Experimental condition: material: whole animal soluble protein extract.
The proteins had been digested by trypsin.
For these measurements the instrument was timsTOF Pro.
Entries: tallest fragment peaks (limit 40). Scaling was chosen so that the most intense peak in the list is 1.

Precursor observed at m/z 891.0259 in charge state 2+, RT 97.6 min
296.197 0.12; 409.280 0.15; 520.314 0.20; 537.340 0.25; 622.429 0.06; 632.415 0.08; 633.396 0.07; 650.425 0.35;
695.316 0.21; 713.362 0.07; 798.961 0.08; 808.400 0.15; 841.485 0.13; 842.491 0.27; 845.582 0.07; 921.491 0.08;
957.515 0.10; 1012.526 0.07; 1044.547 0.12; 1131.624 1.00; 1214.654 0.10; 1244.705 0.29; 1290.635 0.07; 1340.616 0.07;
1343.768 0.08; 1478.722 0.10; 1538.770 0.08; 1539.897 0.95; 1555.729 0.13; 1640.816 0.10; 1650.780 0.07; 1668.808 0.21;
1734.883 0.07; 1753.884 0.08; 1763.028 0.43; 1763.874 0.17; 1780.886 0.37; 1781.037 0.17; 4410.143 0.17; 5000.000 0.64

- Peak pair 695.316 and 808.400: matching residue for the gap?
  Delta = 113.084; match: leucine or isoleucine (L/I) (residue mass 113.084).

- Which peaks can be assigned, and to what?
  695.316 [y_5], 808.400 [y_6 +L], 921.491 [y_7 +L], 1131.624 [y_9 +PL], 1244.705 [y_10 +L], 1343.768 [y_11 +V], 1539.897 [y_13 +PV], 537.340 [b_5], 650.425 [b_6 +L], 520.314 [b_5-NH3], 632.415 [b_6-H2O], 633.396 [b_6-NH3], 622.429 [a_6], 1781.037 [p], 296.197 [int. PVV], 409.280 [int. LPVV]

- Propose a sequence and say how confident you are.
  QLPVVLPLLLPEMYR
Est. probability: 99%
Could also be: none